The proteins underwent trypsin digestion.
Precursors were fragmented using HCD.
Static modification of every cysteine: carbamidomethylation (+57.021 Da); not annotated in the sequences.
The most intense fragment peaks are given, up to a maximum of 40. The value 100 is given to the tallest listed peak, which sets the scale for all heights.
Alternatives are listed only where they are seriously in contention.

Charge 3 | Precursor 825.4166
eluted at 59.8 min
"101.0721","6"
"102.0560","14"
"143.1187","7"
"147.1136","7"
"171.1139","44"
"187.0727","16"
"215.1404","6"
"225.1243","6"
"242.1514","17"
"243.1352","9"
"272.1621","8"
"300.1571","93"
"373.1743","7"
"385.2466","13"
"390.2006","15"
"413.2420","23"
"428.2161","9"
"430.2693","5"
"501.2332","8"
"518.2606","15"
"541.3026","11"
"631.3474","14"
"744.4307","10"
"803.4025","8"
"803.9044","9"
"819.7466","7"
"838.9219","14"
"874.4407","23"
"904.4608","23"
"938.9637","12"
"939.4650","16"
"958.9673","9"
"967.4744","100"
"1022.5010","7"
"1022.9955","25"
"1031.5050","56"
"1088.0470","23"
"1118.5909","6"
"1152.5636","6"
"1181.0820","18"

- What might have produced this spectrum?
  LGELQGEAASREDTICLLQNEK, probability 0.99

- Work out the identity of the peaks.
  {"y(17)^2+": 967.4744, "b(3)": 300.1571, "y(18)^2+": 1031.5050, "b(2)": 171.1139, "y(18)-NH3^2+": 1022.9955, "y(15)^2+": 874.4407, "y(7)": 904.4608, "y(19)^2+": 1088.0470, "b(4)": 413.2420, "y(21)^2+": 1181.0820, "LQ internal": 242.1514, "GE internal": 187.0727, "y(16)^2+ isotope": 939.4650, "y(4)": 518.2606, "y(3)": 390.2006, "y(14)^2+": 838.9219, "immonium E": 102.0560, "y(5)": 631.3474, "a(4)": 385.2466, "y(16)^2+": 938.9637, "b(5)": 541.3026, "y(6)": 744.4307, "y(13)^2+ isotope": 803.9044, "GELQ internal": 428.2161, "y(17)-NH3^2+": 958.9673, "EL internal": 243.1352, "a(3)": 272.1621, "y(13)^2+": 803.4025, "y(4)-NH3": 501.2332, "p-NH3^3+": 819.7466, "y(18)-H2O^2+": 1022.5010, "y(1)": 147.1136, "a(2)": 143.1187, "y(3)-NH3": 373.1743, "TI internal": 215.1404, "EL-H2O internal": 225.1243, "y(20)^2+": 1152.5636, "y(9)": 1118.5909, "immonium Q": 101.0721}

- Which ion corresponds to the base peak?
  m/z 967.4744 is labelled y(17)^2+, which refers to the last 17 residues (GEAASREDTICLLQNEK), charge 2+.

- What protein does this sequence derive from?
  Golgin subfamily A member 3 (GOLGA3, Q08378), residues 754 to 775.

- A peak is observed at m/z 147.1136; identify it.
  It is y(1) at m/z 147.1136: the last residue (K), charge 1+.